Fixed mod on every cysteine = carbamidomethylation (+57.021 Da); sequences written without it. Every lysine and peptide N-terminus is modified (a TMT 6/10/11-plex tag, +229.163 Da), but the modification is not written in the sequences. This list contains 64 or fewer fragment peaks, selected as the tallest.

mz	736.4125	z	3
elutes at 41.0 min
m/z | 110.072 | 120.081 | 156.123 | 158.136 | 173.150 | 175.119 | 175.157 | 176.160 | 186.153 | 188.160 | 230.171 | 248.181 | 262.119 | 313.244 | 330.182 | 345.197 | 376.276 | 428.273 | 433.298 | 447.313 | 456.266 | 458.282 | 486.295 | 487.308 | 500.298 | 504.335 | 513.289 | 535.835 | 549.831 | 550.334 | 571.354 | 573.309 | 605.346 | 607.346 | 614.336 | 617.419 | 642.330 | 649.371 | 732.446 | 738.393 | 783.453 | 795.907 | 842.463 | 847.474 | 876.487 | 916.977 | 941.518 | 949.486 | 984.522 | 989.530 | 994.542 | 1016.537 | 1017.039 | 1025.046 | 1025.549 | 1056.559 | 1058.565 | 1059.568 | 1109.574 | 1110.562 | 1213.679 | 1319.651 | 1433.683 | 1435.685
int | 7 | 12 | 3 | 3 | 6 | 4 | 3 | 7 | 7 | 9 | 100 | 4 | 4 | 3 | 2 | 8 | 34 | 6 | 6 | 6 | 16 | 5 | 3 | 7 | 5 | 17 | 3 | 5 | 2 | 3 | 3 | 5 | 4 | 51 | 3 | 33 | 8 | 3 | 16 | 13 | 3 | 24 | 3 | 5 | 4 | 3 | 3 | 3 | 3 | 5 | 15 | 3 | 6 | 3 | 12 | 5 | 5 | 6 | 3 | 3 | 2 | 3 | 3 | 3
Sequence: PEGEKVDFDDIQK
Assignment confidence: 99%
Calculated monoisotopic mass: 2206.2090 Da
Mass error: +3.0 ppm
Protein: Troponin T, fast skeletal muscle (Tnnt3, Q9QZ47)
Residues: 63-75
Protein's organism: Mus musculus
Measured neutral mass: 2206.216 Da
Peptide ends: one end was not made by the enzyme
Peak labels: [(120.081, "imm(F)"), (230.171, "cleaved tag"), (376.276, "y1"), (428.273, "a2"), (456.266, "b2"), (487.308, "y2-NH3"), (500.298, "b5++"), (504.335, "y2"), (513.289, "b3"), (549.831, "b6++"), (550.334, "b6++ iso1"), (607.346, "b7++"), (614.336, "a4"), (617.419, "y3"), (642.330, "b4"), (732.446, "y4"), (738.393, "b9++"), (783.453, "y9++"), (795.907, "b10++"), (847.474, "y5"), (876.487, "y11++"), (994.542, "y6"), (1109.574, "y7"), (1213.679, "b7")]

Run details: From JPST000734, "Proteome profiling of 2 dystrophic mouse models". The specimen is from Mus musculus. Experimental condition: strain: C57BL/6 background; material: tibialis anterior muscle; health: mixed: healthy and Duchenne muscular dystrophy models; multiplexed genotypes: wild type, mdx, mdx52 (3 mice each); fraction: IEF fraction 25. Enzyme: trypsin. Acquisition details: instrument Q Exactive, fragmentation HCD.